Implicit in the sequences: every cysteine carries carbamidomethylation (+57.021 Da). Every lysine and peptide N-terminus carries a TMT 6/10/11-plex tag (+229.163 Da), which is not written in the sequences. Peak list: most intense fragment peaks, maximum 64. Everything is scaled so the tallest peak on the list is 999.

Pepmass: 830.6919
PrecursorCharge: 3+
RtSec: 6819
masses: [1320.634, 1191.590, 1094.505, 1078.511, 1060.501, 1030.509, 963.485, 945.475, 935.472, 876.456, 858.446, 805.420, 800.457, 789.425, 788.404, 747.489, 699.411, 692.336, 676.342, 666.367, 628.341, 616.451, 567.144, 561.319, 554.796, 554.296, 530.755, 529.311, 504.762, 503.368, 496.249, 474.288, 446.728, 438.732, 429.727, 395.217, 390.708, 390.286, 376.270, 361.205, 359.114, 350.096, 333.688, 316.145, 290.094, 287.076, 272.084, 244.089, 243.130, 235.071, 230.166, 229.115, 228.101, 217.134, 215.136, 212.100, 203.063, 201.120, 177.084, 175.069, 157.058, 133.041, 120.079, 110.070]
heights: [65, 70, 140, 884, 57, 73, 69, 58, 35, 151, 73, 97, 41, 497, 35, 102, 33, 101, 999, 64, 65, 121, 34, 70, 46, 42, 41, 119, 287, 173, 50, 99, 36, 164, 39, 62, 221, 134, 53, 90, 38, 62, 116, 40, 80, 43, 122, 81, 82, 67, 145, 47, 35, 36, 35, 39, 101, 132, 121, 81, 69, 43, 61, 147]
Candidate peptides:
- MISDISSDIEALGCSM(+15.99)DQDSA	99%
PTMs: oxidation on M16; Precursor error: -10.9 ppm; Intensity explained: 61%; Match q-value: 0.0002; From protein: Cerebral cavernous malformations protein 2 homolog (Ccm2, Q8K2Y9); Position in protein: 433-453; Species: Mus musculus; Order taken from the database: A11-D19, S20-A21
Identified fragments: {"133.041": "C(cam) immonium", "157.058": "internal SS-H2O", "175.069": "internal SS", "177.084": "y2", "201.120": "internal IS", "203.063": "internal SD", "215.136": "internal IE-CO", "229.115": "internal DI", "230.166": "cleaved tag", "235.071": "internal SM(+15.99)", "243.130": "internal IE", "244.089": "internal DQ", "272.084": "internal SSD-H2O", "290.094": "internal SSD", "316.145": "internal ISD", "350.096": "internal SM(+15.99)D", "359.114": "internal DQD", "361.205": "b1", "474.288": "b2", "561.319": "b3", "676.342": "b4", "789.425": "b5", "858.446": "b6-H2O", "876.456": "b6", "945.475": "b7-H2O", "963.485": "b7", "1060.501": "b8-H2O", "1078.511": "b8", "1191.590": "b9", "1320.634": "b10"}

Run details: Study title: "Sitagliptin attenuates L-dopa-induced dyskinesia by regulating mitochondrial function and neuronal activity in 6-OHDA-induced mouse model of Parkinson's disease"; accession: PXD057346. This sample is of Mus musculus origin. For digestion, trypsin was used. Which instrument and fragmentation? Orbitrap Exploris 240 and HCD.